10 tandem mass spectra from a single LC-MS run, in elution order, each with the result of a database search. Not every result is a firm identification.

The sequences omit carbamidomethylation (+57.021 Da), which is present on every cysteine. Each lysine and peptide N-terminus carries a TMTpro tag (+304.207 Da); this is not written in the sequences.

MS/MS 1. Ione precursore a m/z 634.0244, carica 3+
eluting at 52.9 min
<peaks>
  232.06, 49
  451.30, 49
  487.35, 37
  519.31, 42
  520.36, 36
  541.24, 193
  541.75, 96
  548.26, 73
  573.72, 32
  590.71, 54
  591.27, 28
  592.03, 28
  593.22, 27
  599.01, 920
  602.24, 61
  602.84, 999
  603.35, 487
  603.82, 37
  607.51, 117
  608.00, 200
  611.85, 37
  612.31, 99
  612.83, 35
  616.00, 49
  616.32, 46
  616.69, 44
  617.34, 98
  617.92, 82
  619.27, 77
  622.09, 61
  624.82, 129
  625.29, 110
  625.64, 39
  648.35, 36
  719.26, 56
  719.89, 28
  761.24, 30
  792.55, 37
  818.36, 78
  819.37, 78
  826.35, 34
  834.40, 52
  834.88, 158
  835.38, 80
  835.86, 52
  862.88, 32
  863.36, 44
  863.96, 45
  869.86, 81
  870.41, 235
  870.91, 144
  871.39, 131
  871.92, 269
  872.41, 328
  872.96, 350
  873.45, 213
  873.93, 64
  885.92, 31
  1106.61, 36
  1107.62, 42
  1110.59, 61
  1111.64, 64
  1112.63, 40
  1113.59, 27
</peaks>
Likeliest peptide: unassigned

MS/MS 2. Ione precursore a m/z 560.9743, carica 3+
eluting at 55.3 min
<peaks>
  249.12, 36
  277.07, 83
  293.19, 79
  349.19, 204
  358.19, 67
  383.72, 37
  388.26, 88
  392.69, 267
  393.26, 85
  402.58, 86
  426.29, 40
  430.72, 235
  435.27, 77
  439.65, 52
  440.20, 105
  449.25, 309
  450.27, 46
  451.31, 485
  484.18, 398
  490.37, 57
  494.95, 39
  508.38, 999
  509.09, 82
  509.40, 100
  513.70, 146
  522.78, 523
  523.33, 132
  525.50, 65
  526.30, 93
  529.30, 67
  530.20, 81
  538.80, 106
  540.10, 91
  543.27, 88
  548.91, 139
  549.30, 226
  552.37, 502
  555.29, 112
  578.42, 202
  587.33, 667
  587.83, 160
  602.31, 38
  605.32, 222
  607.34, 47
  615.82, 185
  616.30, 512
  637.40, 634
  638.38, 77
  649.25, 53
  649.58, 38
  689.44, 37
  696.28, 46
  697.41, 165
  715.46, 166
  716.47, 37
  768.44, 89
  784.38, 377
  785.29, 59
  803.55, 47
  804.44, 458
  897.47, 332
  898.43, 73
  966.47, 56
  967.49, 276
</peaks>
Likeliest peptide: unknown

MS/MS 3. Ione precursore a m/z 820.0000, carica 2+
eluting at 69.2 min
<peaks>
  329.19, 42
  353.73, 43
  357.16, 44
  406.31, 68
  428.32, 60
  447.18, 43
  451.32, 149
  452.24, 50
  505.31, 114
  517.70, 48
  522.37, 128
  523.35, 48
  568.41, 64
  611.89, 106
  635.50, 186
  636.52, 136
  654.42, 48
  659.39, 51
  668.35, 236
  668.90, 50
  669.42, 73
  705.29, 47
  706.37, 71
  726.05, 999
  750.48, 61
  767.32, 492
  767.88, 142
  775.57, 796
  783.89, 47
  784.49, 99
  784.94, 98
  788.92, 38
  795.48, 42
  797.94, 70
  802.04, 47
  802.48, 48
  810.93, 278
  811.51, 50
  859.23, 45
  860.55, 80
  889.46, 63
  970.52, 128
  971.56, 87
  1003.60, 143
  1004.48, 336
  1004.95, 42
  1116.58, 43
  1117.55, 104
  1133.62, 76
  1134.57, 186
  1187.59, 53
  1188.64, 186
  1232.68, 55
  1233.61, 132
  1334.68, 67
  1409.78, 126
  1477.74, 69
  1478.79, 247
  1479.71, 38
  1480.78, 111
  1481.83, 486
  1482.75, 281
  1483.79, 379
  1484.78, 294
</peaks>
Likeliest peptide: TGLLADELAK
Estimated probability: 40%
Alternatives: other (confidence 60%)
Identified fragments: b7 at 1004.48; p-H2O^2 at 810.93; y3 at 635.50; b9 at 1188.64; y1 at 451.32; y9 at 1233.61; y2 at 522.37; y2-NH3 at 505.31; b8 at 1117.55; b1 at 406.31; y1 iso1 at 452.24; y2 iso1 at 523.35

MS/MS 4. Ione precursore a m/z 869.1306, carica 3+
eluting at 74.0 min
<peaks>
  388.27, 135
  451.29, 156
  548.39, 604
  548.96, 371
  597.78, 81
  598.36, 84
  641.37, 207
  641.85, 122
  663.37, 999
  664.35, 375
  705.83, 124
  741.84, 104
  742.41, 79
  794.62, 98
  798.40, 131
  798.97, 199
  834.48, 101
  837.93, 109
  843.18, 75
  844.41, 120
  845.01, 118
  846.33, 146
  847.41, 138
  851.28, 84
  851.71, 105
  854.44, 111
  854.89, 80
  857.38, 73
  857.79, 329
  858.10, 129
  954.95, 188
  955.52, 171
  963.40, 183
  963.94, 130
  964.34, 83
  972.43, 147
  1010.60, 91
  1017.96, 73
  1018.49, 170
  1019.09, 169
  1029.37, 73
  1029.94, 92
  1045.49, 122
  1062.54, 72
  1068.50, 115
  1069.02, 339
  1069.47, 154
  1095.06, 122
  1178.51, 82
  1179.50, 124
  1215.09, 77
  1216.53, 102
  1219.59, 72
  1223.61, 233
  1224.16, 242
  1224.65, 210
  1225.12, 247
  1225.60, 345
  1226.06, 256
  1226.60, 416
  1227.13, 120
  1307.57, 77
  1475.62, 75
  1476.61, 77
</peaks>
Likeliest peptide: not identified

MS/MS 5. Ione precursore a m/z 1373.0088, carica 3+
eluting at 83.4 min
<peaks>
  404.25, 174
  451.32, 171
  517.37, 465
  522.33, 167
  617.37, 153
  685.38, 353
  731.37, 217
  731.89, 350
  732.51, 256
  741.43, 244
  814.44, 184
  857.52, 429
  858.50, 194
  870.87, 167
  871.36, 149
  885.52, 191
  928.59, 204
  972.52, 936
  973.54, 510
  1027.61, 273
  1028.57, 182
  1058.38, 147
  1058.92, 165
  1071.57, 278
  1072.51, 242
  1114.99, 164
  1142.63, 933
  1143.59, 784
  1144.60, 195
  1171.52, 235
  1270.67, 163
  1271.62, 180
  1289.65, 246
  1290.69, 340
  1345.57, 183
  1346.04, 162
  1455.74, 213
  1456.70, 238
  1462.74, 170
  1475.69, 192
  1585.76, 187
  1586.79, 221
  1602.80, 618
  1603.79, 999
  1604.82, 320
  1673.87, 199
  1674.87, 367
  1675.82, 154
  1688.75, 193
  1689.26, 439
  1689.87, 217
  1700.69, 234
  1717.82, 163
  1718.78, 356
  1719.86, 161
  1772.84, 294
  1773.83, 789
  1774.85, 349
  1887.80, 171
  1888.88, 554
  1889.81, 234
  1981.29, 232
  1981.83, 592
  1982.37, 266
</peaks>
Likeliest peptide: not identified

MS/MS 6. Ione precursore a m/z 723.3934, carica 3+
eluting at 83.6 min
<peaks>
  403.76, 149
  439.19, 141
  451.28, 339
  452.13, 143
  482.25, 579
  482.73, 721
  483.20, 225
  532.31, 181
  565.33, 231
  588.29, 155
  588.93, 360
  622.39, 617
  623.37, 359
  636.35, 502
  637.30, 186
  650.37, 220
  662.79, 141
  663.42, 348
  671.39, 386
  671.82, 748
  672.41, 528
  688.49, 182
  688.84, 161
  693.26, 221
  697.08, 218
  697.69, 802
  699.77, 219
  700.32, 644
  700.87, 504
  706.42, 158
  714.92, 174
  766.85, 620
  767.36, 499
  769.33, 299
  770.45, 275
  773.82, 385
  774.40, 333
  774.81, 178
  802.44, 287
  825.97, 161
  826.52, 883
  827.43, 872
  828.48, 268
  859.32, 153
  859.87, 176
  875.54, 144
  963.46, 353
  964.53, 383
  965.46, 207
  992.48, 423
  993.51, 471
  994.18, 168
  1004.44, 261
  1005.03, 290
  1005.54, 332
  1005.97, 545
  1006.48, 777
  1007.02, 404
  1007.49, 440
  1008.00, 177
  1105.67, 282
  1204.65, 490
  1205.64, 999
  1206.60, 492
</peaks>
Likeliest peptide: no peptide assigned

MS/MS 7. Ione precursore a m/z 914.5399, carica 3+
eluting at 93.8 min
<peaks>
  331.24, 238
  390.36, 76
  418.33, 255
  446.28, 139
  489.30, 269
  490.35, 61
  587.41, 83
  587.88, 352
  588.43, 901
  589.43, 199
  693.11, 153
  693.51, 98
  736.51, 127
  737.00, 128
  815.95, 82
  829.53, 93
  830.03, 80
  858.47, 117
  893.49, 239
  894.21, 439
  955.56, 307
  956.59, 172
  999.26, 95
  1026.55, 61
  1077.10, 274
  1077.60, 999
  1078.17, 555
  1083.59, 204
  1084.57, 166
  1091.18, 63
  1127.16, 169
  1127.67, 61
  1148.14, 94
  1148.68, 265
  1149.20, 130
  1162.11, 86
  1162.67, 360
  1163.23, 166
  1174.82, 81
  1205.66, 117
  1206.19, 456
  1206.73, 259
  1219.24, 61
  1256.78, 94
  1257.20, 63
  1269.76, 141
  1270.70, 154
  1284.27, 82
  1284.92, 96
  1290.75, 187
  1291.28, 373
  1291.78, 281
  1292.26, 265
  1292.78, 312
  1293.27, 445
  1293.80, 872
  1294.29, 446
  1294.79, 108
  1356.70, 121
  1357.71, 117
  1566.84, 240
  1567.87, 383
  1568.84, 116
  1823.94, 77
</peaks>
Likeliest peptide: unidentified

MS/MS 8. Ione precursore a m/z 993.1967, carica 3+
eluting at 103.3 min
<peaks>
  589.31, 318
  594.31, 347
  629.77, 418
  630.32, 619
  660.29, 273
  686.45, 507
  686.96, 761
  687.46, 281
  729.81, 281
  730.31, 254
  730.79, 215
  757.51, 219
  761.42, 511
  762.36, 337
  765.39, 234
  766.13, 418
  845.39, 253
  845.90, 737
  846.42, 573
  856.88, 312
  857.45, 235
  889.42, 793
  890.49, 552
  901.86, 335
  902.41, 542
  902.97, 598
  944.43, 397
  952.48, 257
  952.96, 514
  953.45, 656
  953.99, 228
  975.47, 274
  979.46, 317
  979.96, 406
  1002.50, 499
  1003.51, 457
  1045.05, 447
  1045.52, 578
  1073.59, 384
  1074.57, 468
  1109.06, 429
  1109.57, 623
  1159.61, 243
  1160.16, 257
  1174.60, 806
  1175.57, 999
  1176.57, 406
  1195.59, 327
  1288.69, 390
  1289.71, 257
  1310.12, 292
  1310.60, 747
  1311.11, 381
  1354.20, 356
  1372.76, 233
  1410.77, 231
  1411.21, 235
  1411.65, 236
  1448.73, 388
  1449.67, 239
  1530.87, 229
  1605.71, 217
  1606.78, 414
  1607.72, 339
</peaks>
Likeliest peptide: no confident match

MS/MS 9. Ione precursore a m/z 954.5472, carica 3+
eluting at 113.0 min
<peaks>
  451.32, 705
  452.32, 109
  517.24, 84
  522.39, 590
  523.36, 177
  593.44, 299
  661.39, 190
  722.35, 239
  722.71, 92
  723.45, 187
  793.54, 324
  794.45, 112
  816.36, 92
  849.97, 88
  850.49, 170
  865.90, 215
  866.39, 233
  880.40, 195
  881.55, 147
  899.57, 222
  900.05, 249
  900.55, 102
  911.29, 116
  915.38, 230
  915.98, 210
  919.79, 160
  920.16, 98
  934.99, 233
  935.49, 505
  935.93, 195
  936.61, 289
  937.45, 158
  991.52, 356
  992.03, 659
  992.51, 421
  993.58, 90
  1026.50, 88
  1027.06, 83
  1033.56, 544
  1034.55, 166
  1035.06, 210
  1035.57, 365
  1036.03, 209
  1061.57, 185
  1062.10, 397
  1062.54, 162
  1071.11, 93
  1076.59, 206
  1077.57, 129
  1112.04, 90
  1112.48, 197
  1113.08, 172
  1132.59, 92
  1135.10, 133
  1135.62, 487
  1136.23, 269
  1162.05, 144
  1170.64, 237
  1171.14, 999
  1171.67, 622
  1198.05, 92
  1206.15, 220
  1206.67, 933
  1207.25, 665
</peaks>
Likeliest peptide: no peptide assigned

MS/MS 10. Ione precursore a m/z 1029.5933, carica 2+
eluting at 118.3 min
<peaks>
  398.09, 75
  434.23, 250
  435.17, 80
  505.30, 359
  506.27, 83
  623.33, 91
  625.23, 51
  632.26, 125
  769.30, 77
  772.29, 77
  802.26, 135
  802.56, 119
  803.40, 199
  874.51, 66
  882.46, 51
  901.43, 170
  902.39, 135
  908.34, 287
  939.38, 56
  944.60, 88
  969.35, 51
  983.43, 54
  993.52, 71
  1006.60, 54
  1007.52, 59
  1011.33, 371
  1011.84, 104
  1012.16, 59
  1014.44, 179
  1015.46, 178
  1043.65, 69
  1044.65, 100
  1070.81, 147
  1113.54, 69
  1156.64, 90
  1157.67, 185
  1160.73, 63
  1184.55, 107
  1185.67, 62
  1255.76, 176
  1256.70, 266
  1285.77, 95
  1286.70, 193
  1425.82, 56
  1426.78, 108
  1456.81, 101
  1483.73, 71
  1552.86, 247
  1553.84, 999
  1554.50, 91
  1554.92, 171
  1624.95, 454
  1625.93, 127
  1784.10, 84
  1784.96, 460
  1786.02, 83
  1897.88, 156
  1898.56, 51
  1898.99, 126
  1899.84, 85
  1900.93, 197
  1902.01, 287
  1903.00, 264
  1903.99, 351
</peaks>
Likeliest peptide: EAPGLTAVLVGLGWDVR isolated at M+1
Estimated probability: 90%
Modified residues: only the fixed ones
Monoisotopic mass: 2056.1642 Da
Bonds covered: 10 of 16
Identified fragments: b2 at 505.30; b1 at 434.23; y15 at 1552.86; y16-H2O^2 at 803.40; y9 at 1014.44; b10 at 1255.76; y8 at 901.43; y7 at 802.26; y5 at 632.26; y11 at 1184.55; y12 at 1285.77; b9 at 1156.64; b7 at 944.60; b15 at 1784.10; b2 iso1 at 506.27; b1 iso1 at 435.17; b5 at 772.29; y10 at 1113.54; b8 at 1043.65; y11 iso1 at 1185.67; b12 at 1425.82

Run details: Species of origin: Streptomyces formicae. Sample details: material: whole-cell biomass; medium: SFM agar; time: 5 days growth. Proteins were digested with trypsin. How were the spectra acquired? On Orbitrap Eclipse, using CID. Fragment tolerance: 0.5 m/z.